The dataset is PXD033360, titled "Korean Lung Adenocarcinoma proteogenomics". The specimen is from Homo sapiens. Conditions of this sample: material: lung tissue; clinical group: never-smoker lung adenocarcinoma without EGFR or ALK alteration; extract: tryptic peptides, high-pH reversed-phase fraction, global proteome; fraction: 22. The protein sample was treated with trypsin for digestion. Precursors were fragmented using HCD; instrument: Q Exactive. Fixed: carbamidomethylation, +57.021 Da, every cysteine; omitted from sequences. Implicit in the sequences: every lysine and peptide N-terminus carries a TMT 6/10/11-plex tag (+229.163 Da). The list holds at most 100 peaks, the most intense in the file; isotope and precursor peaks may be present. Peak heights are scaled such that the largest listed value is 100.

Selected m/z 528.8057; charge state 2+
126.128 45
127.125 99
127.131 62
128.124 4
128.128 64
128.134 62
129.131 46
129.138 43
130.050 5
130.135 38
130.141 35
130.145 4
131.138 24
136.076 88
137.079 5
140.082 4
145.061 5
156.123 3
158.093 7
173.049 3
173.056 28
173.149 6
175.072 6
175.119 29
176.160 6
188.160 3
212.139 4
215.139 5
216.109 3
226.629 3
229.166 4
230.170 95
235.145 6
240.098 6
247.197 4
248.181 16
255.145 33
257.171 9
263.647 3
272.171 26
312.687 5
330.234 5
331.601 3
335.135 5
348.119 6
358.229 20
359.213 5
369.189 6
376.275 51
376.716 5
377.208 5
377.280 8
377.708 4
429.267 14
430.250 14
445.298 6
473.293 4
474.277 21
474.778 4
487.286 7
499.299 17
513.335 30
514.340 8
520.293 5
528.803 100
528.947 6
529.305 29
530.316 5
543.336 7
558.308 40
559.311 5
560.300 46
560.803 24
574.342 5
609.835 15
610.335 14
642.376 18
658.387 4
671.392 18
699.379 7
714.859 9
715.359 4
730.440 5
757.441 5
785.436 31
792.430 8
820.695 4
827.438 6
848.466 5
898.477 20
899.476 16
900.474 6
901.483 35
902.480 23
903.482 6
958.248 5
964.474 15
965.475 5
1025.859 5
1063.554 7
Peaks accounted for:
126.13: reporter
127.13: reporter
127.13: reporter
128.12: reporter
128.13: reporter
128.13: reporter
129.13: reporter
129.14: reporter
130.14: reporter
130.14: reporter
130.15: reporter
131.14: reporter
158.09: y1-NH3
175.12: y1
230.17: whole tag
255.15: y2-NH3
272.17: y2
330.23: a1
358.23: b1
369.19: y3-NH3
429.27: b2
499.30: y4
520.29: prec-NH3²⁺
528.80: prec²⁺
529.31: prec²⁺ isotope
558.31: b3
559.31: b3 isotope
671.39: b4
699.38: y6
757.44: a5
785.44: b5
Best hit: QAELNPR 99%
Mods: only the fixed ones
Theoretical neutral mass: 1055.5926 Da
Precursor mass error: +4.0 ppm
Cleavages seen: 6 of 6
Residues whose order the peaks leave open: none